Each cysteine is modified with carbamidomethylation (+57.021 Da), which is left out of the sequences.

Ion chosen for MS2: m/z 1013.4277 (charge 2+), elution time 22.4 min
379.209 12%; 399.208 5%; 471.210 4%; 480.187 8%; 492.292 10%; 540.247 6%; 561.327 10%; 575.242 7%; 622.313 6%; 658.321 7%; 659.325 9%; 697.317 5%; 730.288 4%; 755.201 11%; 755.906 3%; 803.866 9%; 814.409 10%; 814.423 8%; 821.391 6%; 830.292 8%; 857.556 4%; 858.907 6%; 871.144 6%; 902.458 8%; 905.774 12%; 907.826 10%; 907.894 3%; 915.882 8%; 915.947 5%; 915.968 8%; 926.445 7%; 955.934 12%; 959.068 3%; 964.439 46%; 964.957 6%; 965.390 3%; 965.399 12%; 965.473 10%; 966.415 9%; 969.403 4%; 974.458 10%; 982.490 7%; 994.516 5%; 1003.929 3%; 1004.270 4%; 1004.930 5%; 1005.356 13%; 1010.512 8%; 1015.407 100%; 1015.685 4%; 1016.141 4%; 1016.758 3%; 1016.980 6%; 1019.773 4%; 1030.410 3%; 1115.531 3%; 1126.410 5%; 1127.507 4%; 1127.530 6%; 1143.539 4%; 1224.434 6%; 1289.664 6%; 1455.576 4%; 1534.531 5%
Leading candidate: LHQLS[Phospho]GS[Phospho]DQLESTAHSR 0.85; LHQLSGS[Phospho]DQLES[Phospho]TAHSR 0.05
Localization is not certain.
Formula: C76H126N26O35P2; Theoretical neutral mass: 2024.8354 Da; Precursor error: +2.7 ppm; Backbone bonds with an ion: 7 of 16; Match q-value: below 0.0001; Protein: C-Jun-amino-terminal kinase-interacting protein 4 (SPAG9, O60271); Residues: 179-195; Observed mass: 2024.841 Da; Order taken from the database: L1-Q3, S5-S7, D8-Q9, L10-E11, T13-A14, H15-R17
Peaks accounted for (first sequence): 964.44 = precursor-H3PO4^2, 379.21 = b3, 492.29 = b4, 1010.51 = y9-H2O, 658.32 = y6, 399.21 = y3, 1126.41 = b9, 1004.93 = precursor-NH3^2, 1534.53 = y13, 1143.54 = y10, 1455.58 = b12, 907.89 = y16-H3PO4^2

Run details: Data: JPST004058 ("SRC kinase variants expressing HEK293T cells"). Organism: Homo sapiens. Conditions of this sample: strain: HEK293T; material: cell lysate; extract: TiO2 phosphopeptide enrichment. Enzymatic digestion was performed using trypsin.